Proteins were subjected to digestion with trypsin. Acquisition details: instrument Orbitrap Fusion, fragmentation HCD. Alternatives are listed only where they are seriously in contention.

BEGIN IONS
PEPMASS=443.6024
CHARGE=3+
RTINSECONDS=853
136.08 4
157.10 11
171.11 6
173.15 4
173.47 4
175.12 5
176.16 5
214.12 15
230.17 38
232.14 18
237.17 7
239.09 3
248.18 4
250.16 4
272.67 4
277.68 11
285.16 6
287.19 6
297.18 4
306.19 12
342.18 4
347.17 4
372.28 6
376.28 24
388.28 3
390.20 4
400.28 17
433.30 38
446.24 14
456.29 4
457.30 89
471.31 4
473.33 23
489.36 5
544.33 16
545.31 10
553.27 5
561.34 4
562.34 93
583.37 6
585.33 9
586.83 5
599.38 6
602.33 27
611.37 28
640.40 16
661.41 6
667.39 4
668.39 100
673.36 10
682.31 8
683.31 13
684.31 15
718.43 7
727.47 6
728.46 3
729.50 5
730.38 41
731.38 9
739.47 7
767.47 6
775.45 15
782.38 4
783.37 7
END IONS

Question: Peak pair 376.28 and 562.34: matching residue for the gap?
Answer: The two peaks differ by 186.06; this matches glutamate (E) with carbamidomethylation, residue mass 186.06.

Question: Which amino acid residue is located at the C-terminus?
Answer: It is lysine (K).

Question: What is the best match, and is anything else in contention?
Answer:
#1 [TMT6plex]-GLGPGGVE[Carbamidomethyl]K[TMT6plex] [fairly confident, 90%]

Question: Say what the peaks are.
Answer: 376.28 y1, 562.34 y2, 661.41 y3, 718.43 y4, 775.45 y5, 287.19 b1, 400.28 b2, 457.30 b3, 611.37 b5, 668.39 b6, 767.47 b7, 544.33 y2-18, 272.67 y2-18^2+, 372.28 a2, 583.37 a5, 640.40 a6, 739.47 a7, 157.10 GV internal, 171.11 LG internal, 214.12 GGV internal, 230.17 cleaved tag

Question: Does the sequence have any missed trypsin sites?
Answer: The peptide contains none.